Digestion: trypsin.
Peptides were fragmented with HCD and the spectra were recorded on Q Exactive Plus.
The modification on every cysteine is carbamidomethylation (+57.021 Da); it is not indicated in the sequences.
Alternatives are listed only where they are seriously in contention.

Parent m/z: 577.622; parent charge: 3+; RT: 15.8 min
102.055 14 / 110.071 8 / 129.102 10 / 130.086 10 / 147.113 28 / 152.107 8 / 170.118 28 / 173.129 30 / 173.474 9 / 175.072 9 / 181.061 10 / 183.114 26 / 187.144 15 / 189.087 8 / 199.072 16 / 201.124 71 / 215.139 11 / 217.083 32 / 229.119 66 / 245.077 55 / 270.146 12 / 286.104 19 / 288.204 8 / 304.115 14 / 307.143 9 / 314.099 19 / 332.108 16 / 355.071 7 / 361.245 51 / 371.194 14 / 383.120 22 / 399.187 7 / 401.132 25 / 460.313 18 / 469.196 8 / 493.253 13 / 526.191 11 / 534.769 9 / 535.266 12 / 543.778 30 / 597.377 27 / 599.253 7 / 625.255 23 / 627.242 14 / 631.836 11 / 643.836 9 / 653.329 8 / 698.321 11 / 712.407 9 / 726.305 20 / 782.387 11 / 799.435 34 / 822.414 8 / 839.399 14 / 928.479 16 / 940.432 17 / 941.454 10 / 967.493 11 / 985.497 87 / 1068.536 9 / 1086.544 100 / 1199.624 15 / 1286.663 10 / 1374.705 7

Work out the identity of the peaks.
y(9): 1086.544
y(8): 985.497
a(2): 201.124
b(2): 229.119
internal DE: 245.077
y(2): 361.245
y(6): 799.435
internal ES: 217.083
y(9)²⁺: 543.778
y(1): 147.113
y(4): 597.377
internal DES-H2O: 314.099
internal ESS-H2O: 286.104
y(3): 460.313
internal DES: 332.108
y(7): 928.479
internal ES-H2O: 199.072
internal LT-CO: 187.144
y(10): 1199.624
E immonium: 102.055
internal ESS: 304.115
y(8)²⁺: 493.253
y(9)-NH3²⁺: 535.266
y(8)-H2O: 967.493
internal LT: 215.139
y(1)-NH3: 130.086
y(11): 1286.663
y(1)-H2O: 129.102
y(11)²⁺: 643.836
y(9)-H2O²⁺: 534.769
internal SS: 175.072
y(5): 712.407
y(9)-H2O: 1068.536
H immonium: 110.071
internal ES-CO: 189.087

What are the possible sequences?
IDESSLTGESDHVK(+86.04)K, probability 0.90

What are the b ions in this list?
b2.

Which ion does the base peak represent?
Peak at m/z 1086.544, assigned y(9): the last 9 residues (TGESDHVKK), charge 1+.

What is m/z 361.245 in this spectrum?
The ion observed at m/z 361.245 is y(2). It represents the last 2 residues (KK), charge 1+.